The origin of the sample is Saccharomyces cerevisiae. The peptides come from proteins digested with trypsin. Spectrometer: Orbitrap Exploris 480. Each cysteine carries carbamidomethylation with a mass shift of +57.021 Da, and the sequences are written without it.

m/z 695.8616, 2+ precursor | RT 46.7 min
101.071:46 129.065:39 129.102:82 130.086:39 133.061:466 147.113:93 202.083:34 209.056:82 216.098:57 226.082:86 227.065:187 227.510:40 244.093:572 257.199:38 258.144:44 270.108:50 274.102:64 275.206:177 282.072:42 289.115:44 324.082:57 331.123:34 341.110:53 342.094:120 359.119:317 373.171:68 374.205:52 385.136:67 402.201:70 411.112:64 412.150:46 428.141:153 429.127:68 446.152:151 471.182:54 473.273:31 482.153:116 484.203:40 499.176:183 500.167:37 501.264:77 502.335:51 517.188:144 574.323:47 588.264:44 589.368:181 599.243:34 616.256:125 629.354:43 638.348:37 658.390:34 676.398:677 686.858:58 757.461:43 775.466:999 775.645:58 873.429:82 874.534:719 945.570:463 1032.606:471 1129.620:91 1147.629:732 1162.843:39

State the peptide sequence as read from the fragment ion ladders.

The precursor appears at m/z 695.8616 with charge 2+; its neutral mass is 1389.709 Da.

Reading from the C-terminal end, the y series starts at water plus a proton (19.018):
y1 147.113: +128.095 = K
y2 275.206: +128.093 = K
y4 502.335: +227.129 = perhaps A + R, or L/I + N, or Q + V (order unknown)
y5 589.368: +87.033 = S
y6 676.398: +87.030 = S
y7 775.466: +99.068 = V
y8 874.534: +99.068 = V
y9 945.570: +71.036 = A
y10 1032.606: +87.036 = S
y11 1147.629: +115.023 = D
Going from the last y ion to the whole peptide (MH+): 243.09 = perhaps D + Q, or E + N, or G + W (order unknown)

b series | from N-terminus | start H+ (1.007):
b2 244.093: +243.086 = perhaps D + Q, or E + N, or G + W (order unknown)
b3 359.119: +115.026 = D
b4 446.152: +87.033 = S
b5 517.188: +71.036 = A
b6 616.256: +99.068 = V

Combined: [gap 243.086]DSAVVSS[gap 227.129]KK. These steps give only the mass of each gap.

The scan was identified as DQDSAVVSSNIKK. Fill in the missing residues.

243.086 = DQ (calculated 243.086)
227.129 = NI (calculated 227.127)
Its calculated mass is 1389.710 Da, and the precursor gives 1389.709.

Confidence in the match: confident, 99%
Matched peaks: 101.071: imm Q | 129.102: y1-H2O | 130.086: y1-NH3 | 147.113: y1 | 202.083: internal-SN | 216.098: a2 | 226.082: b2-H2O | 227.065: b2-NH3 | 244.093: b2 | 257.199: y2-H2O | 258.144: internal-SAV | 274.102: internal-DSA | 275.206: y2 | 289.115: internal-SSN | 331.123: a3 | 341.110: b3-H2O | 342.094: b3-NH3 | 359.119: b3 | 373.171: internal-DSAV | 402.201: internal-SSNI | 428.141: b4-H2O | 429.127: b4-NH3 | 446.152: b4 | 499.176: b5-H2O | 500.167: b5-NH3 | 502.335: y4 | 517.188: b5 | 574.323: y11^2 | 588.264: a6 | 589.368: y5 | 616.256: b6 | 638.348: y12^2 | 658.390: y6-H2O | 676.398: y6 | 686.858: parent-H2O^2 | 757.461: y7-H2O | 775.466: y7 | 874.534: y8 | 945.570: y9 | 1032.606: y10 | 1129.620: y11-H2O | 1147.629: y11